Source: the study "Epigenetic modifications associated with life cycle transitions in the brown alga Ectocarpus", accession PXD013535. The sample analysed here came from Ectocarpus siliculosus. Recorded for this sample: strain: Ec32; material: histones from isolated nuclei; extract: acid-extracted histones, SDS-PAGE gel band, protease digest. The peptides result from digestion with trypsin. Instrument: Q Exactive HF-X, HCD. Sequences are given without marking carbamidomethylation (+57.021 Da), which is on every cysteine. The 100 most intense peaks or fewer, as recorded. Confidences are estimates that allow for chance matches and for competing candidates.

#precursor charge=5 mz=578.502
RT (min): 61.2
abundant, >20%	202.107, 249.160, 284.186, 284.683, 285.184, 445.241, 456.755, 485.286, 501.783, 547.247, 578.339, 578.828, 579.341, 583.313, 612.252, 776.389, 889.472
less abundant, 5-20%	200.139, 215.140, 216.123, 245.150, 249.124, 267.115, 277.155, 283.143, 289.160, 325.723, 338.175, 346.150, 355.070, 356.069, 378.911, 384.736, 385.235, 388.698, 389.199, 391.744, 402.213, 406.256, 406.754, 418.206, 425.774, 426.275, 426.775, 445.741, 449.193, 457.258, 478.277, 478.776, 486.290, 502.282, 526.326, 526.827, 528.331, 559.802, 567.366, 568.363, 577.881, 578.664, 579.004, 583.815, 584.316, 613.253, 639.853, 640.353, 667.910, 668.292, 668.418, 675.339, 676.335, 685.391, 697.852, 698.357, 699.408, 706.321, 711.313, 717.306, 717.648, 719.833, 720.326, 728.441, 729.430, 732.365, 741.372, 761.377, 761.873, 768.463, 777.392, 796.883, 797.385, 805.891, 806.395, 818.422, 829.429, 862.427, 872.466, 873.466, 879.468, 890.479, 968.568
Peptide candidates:
1) AKPGTITPHNTFESELYILTKEEGGR - 99%
Modifications: none | Elemental formula: C128H202N34O42 | Calculated mass: 2887.4716 Da | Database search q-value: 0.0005 | Organism: Ectocarpus siliculosus | Specificity: one end was not made by the enzyme
Annotated peaks: 200.139 (b2), 289.160 (y3), 338.175 (y6++), 388.698 (y7++), 389.199 (y7++ 13C), 418.206 (y4), 445.241 (y8++), 445.741 (y8++ 13C), 501.783 (y9++), 502.282 (y9++ 13C), 547.247 (y5), 559.802 (b11++), 583.313 (y10++), 583.815 (y10++ 13C), 584.316 (y10++ 13C2), 639.853 (y11++), 640.353 (y11++ 13C), 675.339 (y6), 697.852 (b13++), 698.357 (b13++ 13C), 732.365 (b14-H2O++), 741.372 (b14++), 776.389 (y7), 777.392 (y7 13C), 796.883 (b15-H2O++), 797.385 (b15-H2O++ 13C), 805.891 (b15++), 806.395 (b15++ 13C), 862.427 (b16++), 889.472 (y8), 890.479 (y8 13C)